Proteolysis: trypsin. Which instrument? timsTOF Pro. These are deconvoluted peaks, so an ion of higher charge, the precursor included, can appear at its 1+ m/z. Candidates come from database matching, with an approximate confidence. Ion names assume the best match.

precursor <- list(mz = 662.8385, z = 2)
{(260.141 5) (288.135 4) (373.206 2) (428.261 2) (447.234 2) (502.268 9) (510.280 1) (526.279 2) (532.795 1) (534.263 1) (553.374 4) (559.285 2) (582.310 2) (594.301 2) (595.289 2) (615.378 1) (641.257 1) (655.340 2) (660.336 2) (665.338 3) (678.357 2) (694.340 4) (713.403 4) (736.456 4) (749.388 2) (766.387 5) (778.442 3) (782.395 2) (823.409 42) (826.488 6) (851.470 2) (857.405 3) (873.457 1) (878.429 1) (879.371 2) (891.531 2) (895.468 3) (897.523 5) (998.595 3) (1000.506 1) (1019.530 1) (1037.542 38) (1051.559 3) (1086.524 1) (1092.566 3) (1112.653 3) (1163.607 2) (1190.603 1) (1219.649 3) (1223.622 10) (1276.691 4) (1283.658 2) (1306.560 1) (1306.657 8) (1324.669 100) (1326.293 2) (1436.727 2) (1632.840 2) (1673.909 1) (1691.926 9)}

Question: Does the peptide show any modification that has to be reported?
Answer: Yes. On the peptide: hydroxyisobutyrylation on K3.

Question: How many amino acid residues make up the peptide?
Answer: 11 amino acid residues.

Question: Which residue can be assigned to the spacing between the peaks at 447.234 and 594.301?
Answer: Delta = 147.067; match: phenylalanine (F) (residue mass 147.068).

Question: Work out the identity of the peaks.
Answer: 447.234 y4+, 594.301 y5+, 665.338 y6+, 766.387 y7+, 823.409 y8+, 1037.542 y9+, 1223.622 y10+, 288.135 b2+, 502.268 b3+, 559.285 b4+, 660.336 b5+, 878.429 b7+, 1019.530 y9-H2O+, 260.141 a2+, 1324.669 precursor+, 373.206 K(+86.04)GT internal

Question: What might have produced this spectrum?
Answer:
1) TWK(+86.04)GTAFGGWK	fairly high

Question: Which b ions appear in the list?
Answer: b2, b3, b4, b5 and b7.

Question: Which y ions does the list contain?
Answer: y4, y5, y6, y7, y8, y9 and y10.

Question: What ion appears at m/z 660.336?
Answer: The peak at m/z 660.336 is assigned to b5+, which represents the first 5 residues (TWKGT), charge 1+.